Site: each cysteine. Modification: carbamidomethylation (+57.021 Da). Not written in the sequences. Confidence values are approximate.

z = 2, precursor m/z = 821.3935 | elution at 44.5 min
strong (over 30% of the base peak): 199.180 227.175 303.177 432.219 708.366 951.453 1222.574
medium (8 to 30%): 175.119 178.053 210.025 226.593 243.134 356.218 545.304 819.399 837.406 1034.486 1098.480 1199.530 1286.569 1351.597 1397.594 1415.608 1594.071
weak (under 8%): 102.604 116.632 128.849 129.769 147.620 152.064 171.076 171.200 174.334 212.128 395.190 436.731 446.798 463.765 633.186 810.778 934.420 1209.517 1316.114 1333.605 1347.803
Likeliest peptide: LLESTM[Oxidation]NEYIEQR
Confidence in the match: 0.99
Close rivals: -
Modified residues: oxidation on M6; Error: +0.5 ppm; Bonds covered: 11 of 12; Measured neutral mass: 1640.772 Da; Stretches of unproven order: none
Peak annotations: 175.119 (y1), 199.180 (a2), 227.175 (b2), 243.134 (int LE), 303.177 (y2), 356.218 (b3), 432.219 (y3), 545.304 (y4), 708.366 (y5), 819.399 (y6-H2O), 837.406 (y6), 934.420 (b8), 951.453 (y7), 1034.486 (y8-CH4SO), 1098.480 (y8), 1199.530 (y9), 1222.574 (y10-CH4SO), 1286.569 (y10), 1397.594 (y11-H2O), 1415.608 (y11)

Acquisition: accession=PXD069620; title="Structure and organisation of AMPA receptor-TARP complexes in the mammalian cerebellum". The sample was obtained from Sus scrofa domesticus. Synaptosomes were solubilised in digitonin or LMNG, with optional anti-GluA2 pre-depletion, then GluA4 complexes were purified by nanobody. Eluates were reduced, alkylated and trypsin-digested, then desalted on stage tips. Nano-LC C18 Q Exactive Plus DDA top15; MaxQuant LFQ/iBAQ. Recorded for this sample: material: cerebellar synaptosome AMPA receptor complexes; treatment: GluA4 nanobody (Nb74) pull-down. Protein cleavage by trypsin. Mass spectrometer Q Exactive Plus, fragmentation HCD.